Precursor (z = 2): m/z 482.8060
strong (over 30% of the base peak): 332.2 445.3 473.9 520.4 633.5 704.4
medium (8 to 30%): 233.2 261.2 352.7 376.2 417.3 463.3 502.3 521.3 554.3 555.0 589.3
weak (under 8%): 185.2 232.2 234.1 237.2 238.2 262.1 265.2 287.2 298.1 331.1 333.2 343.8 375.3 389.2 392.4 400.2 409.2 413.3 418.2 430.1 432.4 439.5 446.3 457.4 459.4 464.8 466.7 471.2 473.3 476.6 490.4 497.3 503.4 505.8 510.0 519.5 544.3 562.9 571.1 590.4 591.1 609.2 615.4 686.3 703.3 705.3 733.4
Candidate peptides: {"FLALGSK(+229.16)": "secure, 99%"}
Mods: a TMT 6/10/11-plex tag on K7; Elemental formula: C43[13C]4H78N9[15N]O11; Calculated monoisotopic mass: 963.5956 Da; Precursor mass error: +1.9 ppm; Explained intensity: 75%; Cleavages seen: 5 of 6; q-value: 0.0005; Precursor neutral mass: 963.597 Da
Marked peaks: 520.4 y3, 473.9 prec-H2O++, 445.3 b4, 332.2 b3, 704.4 y5, 633.5 y4, 463.3 y2, 261.2 b2, 417.3 a4, 502.3 b5, 376.2 y1, 352.7 y5++, 233.2 a2, 521.3 y3 isotope, 589.3 b6, 705.3 y5 isotope, 615.4 y4-H2O

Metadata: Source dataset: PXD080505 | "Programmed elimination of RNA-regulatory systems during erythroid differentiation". Species listed for the study: Homo sapiens and Mus musculus. Recorded for this sample: material: sorted blood reticulocytes; method: TMT multiplexed, SPS-MS3 with FAIMS; fraction: BPRP fraction 03. The proteins underwent trypsin digestion. Dissociation method: CID. Fragment tolerance: 0.5 m/z.